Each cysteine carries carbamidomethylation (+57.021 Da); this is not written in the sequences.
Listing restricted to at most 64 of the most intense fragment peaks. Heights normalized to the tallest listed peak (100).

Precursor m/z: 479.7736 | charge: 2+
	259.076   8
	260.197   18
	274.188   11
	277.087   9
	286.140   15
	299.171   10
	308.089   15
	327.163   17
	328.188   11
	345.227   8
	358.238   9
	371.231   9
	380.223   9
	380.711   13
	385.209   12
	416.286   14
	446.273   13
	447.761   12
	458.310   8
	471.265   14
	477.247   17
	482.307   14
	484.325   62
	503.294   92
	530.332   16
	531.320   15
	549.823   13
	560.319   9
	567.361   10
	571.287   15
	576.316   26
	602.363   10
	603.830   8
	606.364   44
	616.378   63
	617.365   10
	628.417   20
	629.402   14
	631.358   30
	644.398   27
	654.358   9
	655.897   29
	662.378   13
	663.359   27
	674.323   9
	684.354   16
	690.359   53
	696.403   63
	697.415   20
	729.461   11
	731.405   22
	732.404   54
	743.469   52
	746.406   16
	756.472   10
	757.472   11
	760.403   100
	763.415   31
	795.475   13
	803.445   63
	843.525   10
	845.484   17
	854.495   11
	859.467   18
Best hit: VVEM(+15.99)PLVR
Confidence: very strong, 98%
Modified residues: oxidation on M4
Calculated monoisotopic mass: 957.5317 Da
Error: +0.9 ppm
Intensity explained: 24%
Bonds covered: 5 of 7
Observed mass: 957.533 Da
Peak assignments: 274.188 [y2], 328.188 [b3], 380.711 [y6(2+)], 471.265 [parent-17(2+)], 484.325 [y4], 567.361 [y5-64], 631.358 [y5], 696.403 [y6-64], 760.403 [y6], 795.475 [y7-64], 859.467 [y7]

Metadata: This sample is of Myxococcus xanthus origin. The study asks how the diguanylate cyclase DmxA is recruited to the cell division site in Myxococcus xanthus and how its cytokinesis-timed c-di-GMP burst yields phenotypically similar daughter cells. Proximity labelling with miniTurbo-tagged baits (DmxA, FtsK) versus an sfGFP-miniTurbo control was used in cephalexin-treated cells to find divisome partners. Experimental condition: material: cells; treatment: biotin 100 µM and cephalexin 35 µg/ml; time: 4 h; medium: 1% CTT liquid medium; extract: streptavidin enrichment of biotinylated proteins, on-bead tryptic digest. Digestion was done with trypsin. Recorded with HCD fragmentation (instrument: Orbitrap Exploris 480).